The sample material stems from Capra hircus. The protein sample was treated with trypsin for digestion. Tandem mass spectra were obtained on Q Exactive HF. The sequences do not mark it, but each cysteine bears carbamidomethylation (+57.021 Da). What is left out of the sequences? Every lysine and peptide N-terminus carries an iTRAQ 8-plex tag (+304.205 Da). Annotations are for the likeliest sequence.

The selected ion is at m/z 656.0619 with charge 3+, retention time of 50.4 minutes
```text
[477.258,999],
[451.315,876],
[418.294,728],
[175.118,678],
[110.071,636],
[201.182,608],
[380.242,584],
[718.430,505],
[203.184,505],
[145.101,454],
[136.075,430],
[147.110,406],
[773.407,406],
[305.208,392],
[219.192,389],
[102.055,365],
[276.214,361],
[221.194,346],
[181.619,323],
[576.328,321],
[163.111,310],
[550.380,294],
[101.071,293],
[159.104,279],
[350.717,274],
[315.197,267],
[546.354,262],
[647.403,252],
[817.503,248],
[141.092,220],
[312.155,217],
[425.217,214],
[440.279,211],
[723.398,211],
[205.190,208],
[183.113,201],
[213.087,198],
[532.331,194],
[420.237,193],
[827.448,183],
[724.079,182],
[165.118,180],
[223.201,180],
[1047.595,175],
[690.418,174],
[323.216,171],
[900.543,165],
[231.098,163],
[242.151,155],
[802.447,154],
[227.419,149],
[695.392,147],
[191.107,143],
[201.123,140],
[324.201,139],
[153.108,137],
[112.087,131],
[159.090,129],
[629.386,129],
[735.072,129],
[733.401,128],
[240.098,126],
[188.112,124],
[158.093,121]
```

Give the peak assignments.
101.07 (immonium Q), 102.06 (immonium E), 418.29 (b1), 451.32 (y1), 546.35 (b2), 550.38 (y2), 629.39 (b3-H2O), 647.40 (b3), 718.43 (b4), 817.50 (b5), 900.54 (b6-H2O), 1047.60 (b7)

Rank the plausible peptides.
IQTAVTELQQVK [confident, 99%]

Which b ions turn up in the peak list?
b1, b2, b3, b4, b5 and b7.

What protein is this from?
Early endosome antigen 1 (EEA1, A0A452FJ03), residues 875 to 886.

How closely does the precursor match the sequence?
Theoretical m/z = 656.0646, thus error = -4.1 ppm.

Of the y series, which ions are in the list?
y1 and y2.